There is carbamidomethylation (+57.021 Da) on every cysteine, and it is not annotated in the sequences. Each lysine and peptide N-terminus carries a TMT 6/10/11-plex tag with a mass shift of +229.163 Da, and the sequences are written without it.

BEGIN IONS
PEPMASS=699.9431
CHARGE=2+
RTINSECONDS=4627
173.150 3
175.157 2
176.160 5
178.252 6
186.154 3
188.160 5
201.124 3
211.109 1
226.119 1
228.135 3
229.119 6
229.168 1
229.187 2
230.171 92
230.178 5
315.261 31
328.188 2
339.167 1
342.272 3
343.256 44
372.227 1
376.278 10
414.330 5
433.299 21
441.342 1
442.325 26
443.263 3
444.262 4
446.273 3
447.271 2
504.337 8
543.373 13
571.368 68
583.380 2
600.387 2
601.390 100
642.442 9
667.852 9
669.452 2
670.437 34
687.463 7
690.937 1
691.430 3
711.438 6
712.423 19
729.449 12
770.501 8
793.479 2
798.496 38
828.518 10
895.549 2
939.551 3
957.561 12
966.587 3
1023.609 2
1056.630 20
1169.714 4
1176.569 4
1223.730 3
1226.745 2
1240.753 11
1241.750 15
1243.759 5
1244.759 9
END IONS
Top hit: IVEVQPAGK
How sure: secure, 99%
Chemical formula: C58[13C]8H113N13[15N]2O17
Protein match: Methionyl-tRNA formyltransferase (fmt, B8FS80)
Position in protein: 291-299
Organism: Desulfitobacterium hafniense
Neutral mass: 1397.872 Da
Order not fixed by the main ion series: none
Fragment annotation: 201.124 = internal-VE-CO, 211.109 = internal-VE-H2O, 226.119 = internal-QP, 228.135 = internal-VQ, 229.119 = internal-VE, 230.171 = cleaved tag, 315.261 = a1, 328.188 = internal-VEV, 343.256 = b1, 376.278 = y1, 414.330 = a2, 433.299 = y2, 442.325 = b2, 504.337 = y3, 543.373 = a3, 571.368 = b3, 583.380 = y4-H2O, 601.390 = y4, 642.442 = a4, 670.437 = b4, 690.937 = precursor-H2O++, 691.430 = precursor-NH3++, 712.423 = y5-NH3, 729.449 = y5, 770.501 = a5, 798.496 = b5, 828.518 = y6, 895.549 = b6, 939.551 = y7-H2O, 957.561 = y7, 966.587 = b7, 1023.609 = b8, 1056.630 = y8

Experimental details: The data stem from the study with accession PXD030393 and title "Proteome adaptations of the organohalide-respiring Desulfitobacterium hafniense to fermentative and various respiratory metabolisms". Organism of origin: Desulfitobacterium hafniense DCB-2. Sample details: strain: DCB-2; material: cells; extract: OFF-Gel peptide fraction; fraction: 06. Proteolysis: trypsin. Acquired on Orbitrap Fusion Lumos with HCD.